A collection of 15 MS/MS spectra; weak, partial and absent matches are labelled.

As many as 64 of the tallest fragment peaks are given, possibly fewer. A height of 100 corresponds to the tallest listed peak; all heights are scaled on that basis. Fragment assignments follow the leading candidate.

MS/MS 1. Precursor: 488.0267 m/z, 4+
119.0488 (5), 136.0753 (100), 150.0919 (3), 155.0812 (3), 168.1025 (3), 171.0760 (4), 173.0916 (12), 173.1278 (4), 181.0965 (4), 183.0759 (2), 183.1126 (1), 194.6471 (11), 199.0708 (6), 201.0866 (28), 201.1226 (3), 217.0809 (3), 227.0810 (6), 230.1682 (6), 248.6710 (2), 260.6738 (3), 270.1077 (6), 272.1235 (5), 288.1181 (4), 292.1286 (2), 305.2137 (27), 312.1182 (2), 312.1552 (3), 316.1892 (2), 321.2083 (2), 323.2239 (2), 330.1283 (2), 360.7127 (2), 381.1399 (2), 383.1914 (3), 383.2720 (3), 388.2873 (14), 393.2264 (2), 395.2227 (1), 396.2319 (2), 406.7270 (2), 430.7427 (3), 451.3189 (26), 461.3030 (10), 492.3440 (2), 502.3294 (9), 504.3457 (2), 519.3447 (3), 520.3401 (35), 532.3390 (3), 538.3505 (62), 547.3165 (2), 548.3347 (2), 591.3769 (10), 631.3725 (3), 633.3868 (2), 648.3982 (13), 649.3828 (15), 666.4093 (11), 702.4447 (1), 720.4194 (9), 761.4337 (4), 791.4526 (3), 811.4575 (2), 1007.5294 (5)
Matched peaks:
136.08	Y immonium
538.35	y2
520.34	b2
201.09	int(AE)
305.21	cleaved tag
451.32	y1
649.38	y3-NH3
648.40	y3-H2O
173.09	int(AE-CO)
666.41	y3
591.38	b3
720.42	b4
502.33	b2-H2O
199.07	int(ES-H2O)
270.11	int(AES-H2O)
272.12	int(AEA)
1007.53	b7
288.12	int(AES)
173.13	int(SL-CO)
201.12	int(SL)
791.45	b5
260.67	b2^2
217.08	int(ES)
312.12	int(EAE-H2O)
183.08	int(AE-H2O)
330.13	int(EAE)
292.13	int(YQ)
504.35	int(K[+304.2071]A)
633.39	int(K[+304.2071]AE)
492.34	a2
360.71	b4^2
396.23	b5^2
406.73	y4-NH3^2
811.46	y4-H2O
183.11	int(SL-H2O)
ID: SK[+304.2071]AEAESLYQSK[+304.2071] - high, 99%
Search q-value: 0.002

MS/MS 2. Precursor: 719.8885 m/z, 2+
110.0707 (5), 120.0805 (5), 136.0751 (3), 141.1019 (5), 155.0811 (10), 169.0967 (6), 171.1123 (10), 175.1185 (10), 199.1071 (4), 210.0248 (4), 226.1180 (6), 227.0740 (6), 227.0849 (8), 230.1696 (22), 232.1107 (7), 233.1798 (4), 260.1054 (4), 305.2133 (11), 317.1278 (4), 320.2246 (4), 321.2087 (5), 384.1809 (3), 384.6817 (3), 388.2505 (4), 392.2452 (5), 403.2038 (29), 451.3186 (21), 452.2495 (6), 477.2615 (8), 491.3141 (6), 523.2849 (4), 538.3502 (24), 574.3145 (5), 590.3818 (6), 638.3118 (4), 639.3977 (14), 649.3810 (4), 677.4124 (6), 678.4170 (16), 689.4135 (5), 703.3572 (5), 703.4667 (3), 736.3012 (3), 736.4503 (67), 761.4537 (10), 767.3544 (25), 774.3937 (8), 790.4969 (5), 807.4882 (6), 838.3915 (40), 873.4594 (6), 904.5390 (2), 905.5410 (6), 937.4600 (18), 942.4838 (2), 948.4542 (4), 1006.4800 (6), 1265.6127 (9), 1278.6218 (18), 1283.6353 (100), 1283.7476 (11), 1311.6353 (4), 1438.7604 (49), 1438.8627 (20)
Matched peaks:
1438.76	precursor
403.20	y3
305.21	cleaved tag
175.12	y1
590.38	b3
491.31	b2
790.50	b5
392.25	b1
948.45	y8
703.47	b4
736.30	y6
ID: [+304.2071]-SVVLSMDNNR - medium, 80%

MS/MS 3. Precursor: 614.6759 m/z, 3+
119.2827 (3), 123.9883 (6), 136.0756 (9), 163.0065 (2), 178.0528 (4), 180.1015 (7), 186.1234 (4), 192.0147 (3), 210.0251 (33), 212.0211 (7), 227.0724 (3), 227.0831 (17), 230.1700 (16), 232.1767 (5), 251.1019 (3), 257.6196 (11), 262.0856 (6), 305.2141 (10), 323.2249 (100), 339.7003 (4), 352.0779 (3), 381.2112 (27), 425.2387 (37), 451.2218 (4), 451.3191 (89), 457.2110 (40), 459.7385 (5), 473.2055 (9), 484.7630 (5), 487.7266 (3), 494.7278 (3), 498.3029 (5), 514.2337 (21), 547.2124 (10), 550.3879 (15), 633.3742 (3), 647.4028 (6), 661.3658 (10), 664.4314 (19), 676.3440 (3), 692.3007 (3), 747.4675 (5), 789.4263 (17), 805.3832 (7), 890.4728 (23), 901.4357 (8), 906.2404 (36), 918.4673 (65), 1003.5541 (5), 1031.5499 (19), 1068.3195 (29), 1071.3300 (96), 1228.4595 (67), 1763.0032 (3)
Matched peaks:
451.32	y1
918.47	b7
890.47	a7
664.43	y3
1031.55	b8
789.43	b6
550.39	y2
661.37	b5
305.21	cleaved tag
136.08	Y immonium
901.44	b7-NH3
647.40	y3-NH3
498.30	b4
747.47	y4-CH4SO
459.74	b7^2
1003.55	a8
451.22	b7-NH3^2
633.37	a5
ID: LLRDYQELM[+15.9949]NVK[+304.2071] - high, 99%
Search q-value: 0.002

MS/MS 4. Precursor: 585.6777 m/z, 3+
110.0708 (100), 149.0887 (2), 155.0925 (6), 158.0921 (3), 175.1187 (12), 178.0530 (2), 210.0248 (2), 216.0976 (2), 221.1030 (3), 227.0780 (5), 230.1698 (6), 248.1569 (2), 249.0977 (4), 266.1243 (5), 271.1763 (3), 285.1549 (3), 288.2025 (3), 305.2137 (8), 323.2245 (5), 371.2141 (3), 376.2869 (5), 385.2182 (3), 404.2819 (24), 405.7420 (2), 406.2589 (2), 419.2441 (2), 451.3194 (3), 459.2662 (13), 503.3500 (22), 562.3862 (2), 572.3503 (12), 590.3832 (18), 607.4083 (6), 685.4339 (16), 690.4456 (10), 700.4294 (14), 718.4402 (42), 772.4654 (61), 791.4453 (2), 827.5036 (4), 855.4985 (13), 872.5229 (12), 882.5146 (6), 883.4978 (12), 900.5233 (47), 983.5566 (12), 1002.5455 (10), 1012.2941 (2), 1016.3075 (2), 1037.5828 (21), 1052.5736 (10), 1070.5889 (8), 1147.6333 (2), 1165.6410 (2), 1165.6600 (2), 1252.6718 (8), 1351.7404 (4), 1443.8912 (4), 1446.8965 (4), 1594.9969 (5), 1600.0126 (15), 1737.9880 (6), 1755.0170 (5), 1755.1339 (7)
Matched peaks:
110.07	H immonium
772.47	y7
900.52	y8
718.44	b4
404.28	b1
503.35	b2
1037.58	y9
590.38	b3
685.43	y6
700.43	b4-H2O
855.50	b5
459.27	y4
175.12	y1
983.56	b6
883.50	y8-NH3
572.35	y5
1052.57	b7-H2O
690.45	a4
305.21	cleaved tag
1070.59	b7
1252.67	y11
882.51	y8-H2O
1755.02	precursor
376.29	a1
266.12	int(QH)
827.50	a5
1351.74	y12
158.09	y1-NH3
285.15	int(LGN)
271.18	y2-NH3
385.22	y3-NH3
288.20	y2
1165.66	b8-H2O
216.10	int(SQ)
1147.63	y10-H2O
1165.64	y10
419.24	b5-H2O^2
562.39	a3
ID: [+304.2071]-VVSQHQSLLGNIR - high, 99%
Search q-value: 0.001 | Specificity: one end was not made by the enzyme

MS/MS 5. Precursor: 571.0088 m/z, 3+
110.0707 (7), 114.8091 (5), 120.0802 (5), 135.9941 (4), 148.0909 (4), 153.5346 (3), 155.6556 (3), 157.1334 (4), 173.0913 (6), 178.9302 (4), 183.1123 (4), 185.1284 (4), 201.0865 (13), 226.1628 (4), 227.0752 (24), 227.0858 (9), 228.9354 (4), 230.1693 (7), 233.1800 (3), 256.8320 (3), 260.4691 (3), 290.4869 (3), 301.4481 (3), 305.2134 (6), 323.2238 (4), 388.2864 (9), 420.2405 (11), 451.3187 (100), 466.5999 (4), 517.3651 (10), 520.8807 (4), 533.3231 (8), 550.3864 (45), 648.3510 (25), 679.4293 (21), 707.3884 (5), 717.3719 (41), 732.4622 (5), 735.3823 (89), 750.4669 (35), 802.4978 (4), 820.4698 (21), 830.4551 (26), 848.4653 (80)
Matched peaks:
451.32	y1
735.38	b4
848.47	b5
550.39	y2
717.37	b4-H2O
750.47	y4
830.46	b5-H2O
648.35	b3
679.43	y3
820.47	a5
201.09	int(AE)
420.24	b1
533.32	b2
173.09	int(AE-CO)
305.21	cleaved tag
707.39	a4
732.46	y4-H2O
185.13	int(IA)
157.13	int(IA-CO)
226.16	y1^2
ID: [+304.2071]-DLDSIIAEVK[+304.2071] - high, 99%
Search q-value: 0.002 | Specificity: one end was not made by the enzyme

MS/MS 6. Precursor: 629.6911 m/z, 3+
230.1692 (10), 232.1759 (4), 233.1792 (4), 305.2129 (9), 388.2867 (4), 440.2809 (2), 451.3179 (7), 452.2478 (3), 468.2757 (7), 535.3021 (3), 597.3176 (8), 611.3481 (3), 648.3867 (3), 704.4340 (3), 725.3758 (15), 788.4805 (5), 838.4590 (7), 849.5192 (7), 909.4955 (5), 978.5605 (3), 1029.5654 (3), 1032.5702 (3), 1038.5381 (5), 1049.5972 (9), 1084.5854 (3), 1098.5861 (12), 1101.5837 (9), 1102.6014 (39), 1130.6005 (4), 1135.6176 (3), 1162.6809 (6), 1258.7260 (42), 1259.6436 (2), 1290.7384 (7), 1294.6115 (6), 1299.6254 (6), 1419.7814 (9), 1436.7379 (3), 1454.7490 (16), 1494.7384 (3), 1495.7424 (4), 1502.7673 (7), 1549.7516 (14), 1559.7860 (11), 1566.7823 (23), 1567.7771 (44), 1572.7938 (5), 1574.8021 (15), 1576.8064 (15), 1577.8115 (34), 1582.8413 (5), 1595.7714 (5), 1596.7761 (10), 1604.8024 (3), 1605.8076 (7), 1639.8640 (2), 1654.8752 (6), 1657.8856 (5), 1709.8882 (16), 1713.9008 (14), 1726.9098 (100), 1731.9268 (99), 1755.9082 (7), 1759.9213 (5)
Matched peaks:
725.38	b3
305.21	cleaved tag
1419.78	y9
1049.60	y6
597.32	b2
1290.74	y8
451.32	y1
838.46	b4
849.52	y4
468.28	b1
1162.68	y7
1038.54	b6
909.50	b5
1436.74	b9
704.43	y3-NH3
978.56	y5
1032.57	y6-NH3
440.28	a1
ID: [+304.2071]-YEQLAEQNRK[+304.2071] - fairly high, 90%
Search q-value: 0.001 | Specificity: one end was not made by the enzyme

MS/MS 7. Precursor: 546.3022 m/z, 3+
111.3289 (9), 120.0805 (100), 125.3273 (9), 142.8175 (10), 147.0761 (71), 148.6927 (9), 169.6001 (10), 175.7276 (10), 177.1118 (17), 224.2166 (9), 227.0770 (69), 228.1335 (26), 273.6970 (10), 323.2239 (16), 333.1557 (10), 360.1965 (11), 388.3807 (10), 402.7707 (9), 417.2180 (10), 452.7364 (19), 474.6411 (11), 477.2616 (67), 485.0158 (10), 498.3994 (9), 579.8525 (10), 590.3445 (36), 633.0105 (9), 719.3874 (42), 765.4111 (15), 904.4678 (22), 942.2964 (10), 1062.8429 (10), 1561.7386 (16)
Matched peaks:
120.08	F immonium
147.08	y1
477.26	b2
719.39	b4
590.34	b3
228.13	y2-H2O
904.47	b6
333.16	int(NAF)
ID: [+304.2071]-GDLENAFLNLVQ - fairly high, 85%
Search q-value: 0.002 | Specificity: one end was not made by the enzyme

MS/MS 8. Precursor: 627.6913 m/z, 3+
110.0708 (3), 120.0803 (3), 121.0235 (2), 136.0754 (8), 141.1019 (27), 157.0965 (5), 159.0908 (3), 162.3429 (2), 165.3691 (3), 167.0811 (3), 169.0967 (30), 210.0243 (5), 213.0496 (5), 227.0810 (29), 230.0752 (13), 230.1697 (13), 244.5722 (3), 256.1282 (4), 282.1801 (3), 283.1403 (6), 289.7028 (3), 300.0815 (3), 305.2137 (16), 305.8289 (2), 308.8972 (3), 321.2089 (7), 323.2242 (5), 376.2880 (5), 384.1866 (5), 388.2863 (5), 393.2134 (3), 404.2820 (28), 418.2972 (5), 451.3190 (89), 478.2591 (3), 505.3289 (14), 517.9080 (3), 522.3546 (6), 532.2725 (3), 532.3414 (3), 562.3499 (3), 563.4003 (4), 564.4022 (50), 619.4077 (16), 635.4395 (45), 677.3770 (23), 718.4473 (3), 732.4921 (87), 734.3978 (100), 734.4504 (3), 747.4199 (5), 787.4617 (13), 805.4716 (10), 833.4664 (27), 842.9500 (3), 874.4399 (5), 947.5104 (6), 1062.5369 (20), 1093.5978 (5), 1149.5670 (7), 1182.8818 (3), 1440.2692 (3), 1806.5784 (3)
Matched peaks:
734.40	b5
451.32	y1
732.49	y4
564.40	y2
635.44	y3
169.10	int(PA)
404.28	b1
141.10	int(PA-CO)
833.47	b6
677.38	b4
1062.54	b8
305.21	cleaved tag
505.33	b2
230.08	int(ND)
805.47	a6
1149.57	b9
947.51	b7
157.10	int(GV)
376.29	a1
256.13	int(SPA)
282.18	int(PAL)
562.35	b3
ID: [+304.2071]-VTGDGVNDSPALK[+304.2071] - high, 99%
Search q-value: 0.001 | Specificity: one end was not made by the enzyme

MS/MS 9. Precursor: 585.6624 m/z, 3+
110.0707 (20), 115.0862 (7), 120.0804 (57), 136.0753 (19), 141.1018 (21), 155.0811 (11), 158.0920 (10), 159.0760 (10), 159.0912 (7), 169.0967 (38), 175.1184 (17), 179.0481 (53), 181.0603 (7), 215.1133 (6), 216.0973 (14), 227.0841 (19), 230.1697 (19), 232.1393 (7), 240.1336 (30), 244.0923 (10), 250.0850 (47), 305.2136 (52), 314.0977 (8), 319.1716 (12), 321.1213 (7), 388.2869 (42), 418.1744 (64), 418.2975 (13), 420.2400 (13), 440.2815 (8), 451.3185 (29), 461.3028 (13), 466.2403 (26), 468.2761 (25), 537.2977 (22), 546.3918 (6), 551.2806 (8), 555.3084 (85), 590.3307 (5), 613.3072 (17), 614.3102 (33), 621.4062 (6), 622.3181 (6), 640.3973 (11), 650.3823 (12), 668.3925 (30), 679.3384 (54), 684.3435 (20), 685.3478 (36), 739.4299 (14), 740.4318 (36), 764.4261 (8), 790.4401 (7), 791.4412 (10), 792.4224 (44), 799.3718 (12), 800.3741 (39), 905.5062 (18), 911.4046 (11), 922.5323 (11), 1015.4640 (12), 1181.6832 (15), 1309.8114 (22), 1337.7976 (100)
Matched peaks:
1337.80	b7
418.17	y4
679.34	b4
179.05	y1
305.21	cleaved tag
250.09	y2
792.42	b5
240.13	int(PAA)
1309.81	a7
905.51	b6
420.24	b1
764.43	a5
551.28	b2
321.12	y3
622.32	b3
ID: [+304.2071]-DMAGLLK[+304.2071]PAAC[+57.0215] - high, 99%
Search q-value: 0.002 | Specificity: one end was not made by the enzyme

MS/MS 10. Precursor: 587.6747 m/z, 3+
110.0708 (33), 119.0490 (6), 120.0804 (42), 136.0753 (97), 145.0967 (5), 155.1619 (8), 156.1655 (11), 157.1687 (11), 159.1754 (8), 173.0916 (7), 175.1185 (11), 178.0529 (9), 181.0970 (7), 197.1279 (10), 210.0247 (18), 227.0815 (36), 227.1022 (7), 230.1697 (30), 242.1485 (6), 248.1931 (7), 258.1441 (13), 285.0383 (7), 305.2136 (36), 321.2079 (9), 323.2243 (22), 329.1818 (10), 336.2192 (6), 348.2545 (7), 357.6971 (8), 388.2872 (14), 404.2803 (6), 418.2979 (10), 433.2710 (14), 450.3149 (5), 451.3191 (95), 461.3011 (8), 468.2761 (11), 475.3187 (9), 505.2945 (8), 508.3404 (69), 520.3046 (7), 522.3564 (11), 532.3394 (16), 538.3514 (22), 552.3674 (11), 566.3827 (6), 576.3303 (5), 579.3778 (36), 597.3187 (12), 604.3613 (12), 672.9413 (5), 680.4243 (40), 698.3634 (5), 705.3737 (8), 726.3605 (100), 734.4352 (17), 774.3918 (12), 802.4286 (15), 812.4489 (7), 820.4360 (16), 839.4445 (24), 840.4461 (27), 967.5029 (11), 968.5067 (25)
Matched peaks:
726.36	b3
136.08	Y immonium
451.32	y1
508.34	y2
680.42	y4
305.21	cleaved tag
579.38	y3
840.45	b4+i
968.51	b5+i
839.44	b4
597.32	b2
967.50	b5
468.28	b1
173.09	int(TA)
242.15	int(LQ)
698.36	a3
145.10	int(TA-CO)
ID: [+304.2071]-YEELQITAGK[+304.2071] as its M+1 isotope - high, 99%
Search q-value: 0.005

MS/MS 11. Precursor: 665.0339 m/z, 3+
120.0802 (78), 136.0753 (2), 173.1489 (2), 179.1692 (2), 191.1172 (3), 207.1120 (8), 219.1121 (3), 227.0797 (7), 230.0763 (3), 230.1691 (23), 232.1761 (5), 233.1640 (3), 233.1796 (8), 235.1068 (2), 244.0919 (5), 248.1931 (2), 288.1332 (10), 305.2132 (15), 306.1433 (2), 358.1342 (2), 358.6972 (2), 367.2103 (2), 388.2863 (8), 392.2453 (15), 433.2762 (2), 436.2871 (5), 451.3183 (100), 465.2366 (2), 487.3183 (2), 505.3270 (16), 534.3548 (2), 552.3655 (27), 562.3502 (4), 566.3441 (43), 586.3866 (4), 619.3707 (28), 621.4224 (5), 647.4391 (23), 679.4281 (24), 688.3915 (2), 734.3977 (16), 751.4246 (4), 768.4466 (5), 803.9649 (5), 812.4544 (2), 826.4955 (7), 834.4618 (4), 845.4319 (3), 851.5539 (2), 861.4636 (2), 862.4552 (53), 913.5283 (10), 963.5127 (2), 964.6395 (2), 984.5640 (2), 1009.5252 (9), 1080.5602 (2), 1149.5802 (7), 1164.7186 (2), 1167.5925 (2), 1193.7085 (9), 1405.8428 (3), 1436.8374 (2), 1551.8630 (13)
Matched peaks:
451.32	y1
120.08	F immonium
862.46	b5
566.34	y2
619.37	b3
679.43	y3
505.33	b2
734.40	b4
305.21	cleaved tag
392.25	b1
288.13	int(FAS-H2O)
913.53	y5
1009.53	b6
207.11	int(SF-CO)
1149.58	b8-H2O
826.50	y4
244.09	int(N[+0.9840]Q)
834.46	a5
230.08	int(NN[+0.9840])
191.12	int(FA-CO)
219.11	int(FA)
845.43	b5-NH3
487.32	b2-H2O
1080.56	b7
306.14	int(FAS)
235.11	int(SF)
358.13	int(NN[+0.9840]Q)
984.56	y6
1167.59	b8
ID: [+304.2071]-SLNN[+0.9840]QFASFIDK[+304.2071] - fairly high, 90%; else [+304.2071]-SLNNQ[+0.9840]FASFIDK[+304.2071] - very low, 5%
Same sequence; the site is what is uncertain.

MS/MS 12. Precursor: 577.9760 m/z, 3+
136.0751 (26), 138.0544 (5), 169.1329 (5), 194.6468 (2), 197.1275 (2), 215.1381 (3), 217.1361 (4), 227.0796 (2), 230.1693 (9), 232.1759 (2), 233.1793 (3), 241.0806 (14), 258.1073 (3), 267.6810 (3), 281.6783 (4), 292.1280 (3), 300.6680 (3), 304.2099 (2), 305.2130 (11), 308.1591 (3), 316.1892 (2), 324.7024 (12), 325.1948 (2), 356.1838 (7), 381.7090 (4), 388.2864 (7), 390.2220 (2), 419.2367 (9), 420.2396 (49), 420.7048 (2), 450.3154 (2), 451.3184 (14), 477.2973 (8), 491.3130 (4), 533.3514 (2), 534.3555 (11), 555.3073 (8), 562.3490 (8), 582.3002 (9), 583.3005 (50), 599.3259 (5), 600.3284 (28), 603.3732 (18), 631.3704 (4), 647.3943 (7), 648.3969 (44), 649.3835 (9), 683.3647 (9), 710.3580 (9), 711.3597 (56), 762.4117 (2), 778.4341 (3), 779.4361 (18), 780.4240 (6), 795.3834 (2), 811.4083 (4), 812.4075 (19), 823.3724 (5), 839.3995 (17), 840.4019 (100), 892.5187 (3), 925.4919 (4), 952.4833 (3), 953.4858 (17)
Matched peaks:
840.40	b4
711.36	b3
583.30	b2
420.24	b1
648.40	y3
136.08	Y immonium
812.41	a4
779.44	y4
953.49	b5
451.32	y1
324.70	y3^2
305.21	cleaved tag
534.36	y2
683.36	a3
555.31	a2
823.37	b4-NH3
925.49	a5
381.71	y4-NH3^2
631.37	y3-NH3
892.52	y5
267.68	y2^2
258.11	int(QE)
292.13	int(YQ)
316.19	y3-NH3^2
390.22	y4^2
762.41	y4-NH3
ID: [+304.2071]-DYQELMNT[-18.0106]K[+304.2071] - fairly high, 90%
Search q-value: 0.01

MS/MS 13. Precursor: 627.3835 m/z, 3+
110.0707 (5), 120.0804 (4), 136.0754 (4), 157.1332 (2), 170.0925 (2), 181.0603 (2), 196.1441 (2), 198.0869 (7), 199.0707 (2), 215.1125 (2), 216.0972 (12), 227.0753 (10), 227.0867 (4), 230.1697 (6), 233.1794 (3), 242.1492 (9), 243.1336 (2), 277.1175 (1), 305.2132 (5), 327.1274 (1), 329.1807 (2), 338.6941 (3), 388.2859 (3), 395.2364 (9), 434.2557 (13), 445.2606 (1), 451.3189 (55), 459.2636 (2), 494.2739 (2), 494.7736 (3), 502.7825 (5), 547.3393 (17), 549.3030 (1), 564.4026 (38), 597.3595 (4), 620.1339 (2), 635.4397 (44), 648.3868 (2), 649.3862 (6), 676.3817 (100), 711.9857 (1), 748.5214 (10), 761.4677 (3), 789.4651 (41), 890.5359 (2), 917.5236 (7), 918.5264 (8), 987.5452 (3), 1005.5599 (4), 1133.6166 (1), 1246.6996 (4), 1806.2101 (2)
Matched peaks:
676.38	b3
451.32	y1
635.44	y3
789.47	b4
564.40	y2
547.34	b2
434.26	b1
216.10	int(QS)
748.52	y4
242.15	int(LQ)
918.53	b5+i
917.52	b5
198.09	int(QS-H2O)
305.21	cleaved tag
761.47	a4
243.13	int(IE)
648.39	a3
329.18	int(LQS)
ID: [+304.2071]-EIELQSQLALK[+304.2071] - high, 99%
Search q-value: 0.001 | Specificity: one end was not made by the enzyme

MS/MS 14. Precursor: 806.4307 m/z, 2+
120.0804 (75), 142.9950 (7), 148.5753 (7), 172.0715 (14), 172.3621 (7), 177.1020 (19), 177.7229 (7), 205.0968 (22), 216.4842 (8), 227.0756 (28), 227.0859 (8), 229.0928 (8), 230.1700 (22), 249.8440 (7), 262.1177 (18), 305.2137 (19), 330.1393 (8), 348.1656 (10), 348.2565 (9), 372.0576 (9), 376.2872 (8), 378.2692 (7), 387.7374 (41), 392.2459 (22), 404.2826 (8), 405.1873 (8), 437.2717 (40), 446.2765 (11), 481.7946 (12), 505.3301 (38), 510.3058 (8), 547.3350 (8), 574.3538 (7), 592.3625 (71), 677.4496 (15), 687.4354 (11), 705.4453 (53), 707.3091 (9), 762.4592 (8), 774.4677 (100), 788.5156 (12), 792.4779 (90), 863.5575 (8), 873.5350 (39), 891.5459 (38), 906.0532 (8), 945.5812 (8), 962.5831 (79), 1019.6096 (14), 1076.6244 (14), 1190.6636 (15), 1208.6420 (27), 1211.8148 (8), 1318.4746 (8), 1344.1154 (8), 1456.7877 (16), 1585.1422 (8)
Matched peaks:
774.47	b5-H2O
792.48	b5
962.58	b7
120.08	F immonium
592.36	b3
705.45	b4
873.54	b6-H2O
505.33	b2
891.55	b6
205.10	int(GF)
392.25	b1
305.21	cleaved tag
177.10	int(GF-CO)
262.12	int(GGF)
677.45	a4
1190.66	b11
172.07	int(GGG)
1019.61	b8
1076.62	b9
687.44	b4-H2O
229.09	int(GGGG)
574.35	b3-H2O
ID: [+304.2071]-SISISVAGGGGGFGAA - fairly high, 90%
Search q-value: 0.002 | Specificity: one end was not made by the enzyme

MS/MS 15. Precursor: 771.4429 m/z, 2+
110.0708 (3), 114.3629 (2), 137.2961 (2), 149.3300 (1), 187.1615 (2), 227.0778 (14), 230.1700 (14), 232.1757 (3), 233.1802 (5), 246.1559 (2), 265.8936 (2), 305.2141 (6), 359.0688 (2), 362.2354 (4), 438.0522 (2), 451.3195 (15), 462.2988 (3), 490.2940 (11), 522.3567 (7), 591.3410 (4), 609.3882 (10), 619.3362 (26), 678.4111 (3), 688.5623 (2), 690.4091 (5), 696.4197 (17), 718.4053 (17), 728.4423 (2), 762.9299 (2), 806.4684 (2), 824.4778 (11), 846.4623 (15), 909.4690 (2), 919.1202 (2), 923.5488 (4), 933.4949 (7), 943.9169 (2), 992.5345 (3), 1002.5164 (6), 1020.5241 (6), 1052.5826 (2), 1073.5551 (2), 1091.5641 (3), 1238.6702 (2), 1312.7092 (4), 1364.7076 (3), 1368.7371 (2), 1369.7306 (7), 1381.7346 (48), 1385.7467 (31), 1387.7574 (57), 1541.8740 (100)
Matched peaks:
1541.87	precursor
619.34	b3
718.41	b4
696.42	y4
451.32	y1
846.46	b5
490.29	b2
824.48	y5
609.39	y3
522.36	y2
933.49	b6
305.21	cleaved tag
1020.52	b7
1002.52	b7-H2O
690.41	a4
923.55	y6
362.24	b1
591.34	a3
462.30	a2
1091.56	b8
992.53	a7
678.41	y4-H2O
1052.58	y7
762.93	precursor-NH3^2
1073.56	b8-H2O
806.47	y5-H2O
ID: [+304.2071]-GQEVQSSAK[+304.2071] - high, 99%
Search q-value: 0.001 | Specificity: one end was not made by the enzyme

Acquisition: Derived from Rattus norvegicus. Photo-proximity labeling with antibody-conjugated flavin photocatalysts was used in live primary rat neurons to biotinylate and recover proteins near the GluA1 subunit of AMPA receptors. Enriched proteins were quantified by TMT multiplexed proteomics to find interactors, leading to a calcium sensor involved in homeostatic plasticity. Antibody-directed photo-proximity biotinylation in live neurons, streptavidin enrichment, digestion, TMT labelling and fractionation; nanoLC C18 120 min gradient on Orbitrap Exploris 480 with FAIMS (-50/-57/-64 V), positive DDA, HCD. The enzyme used for digestion was trypsin. Source instrument: Orbitrap Exploris 480. The software merged each recognised isotope cluster into one peak at charge 1.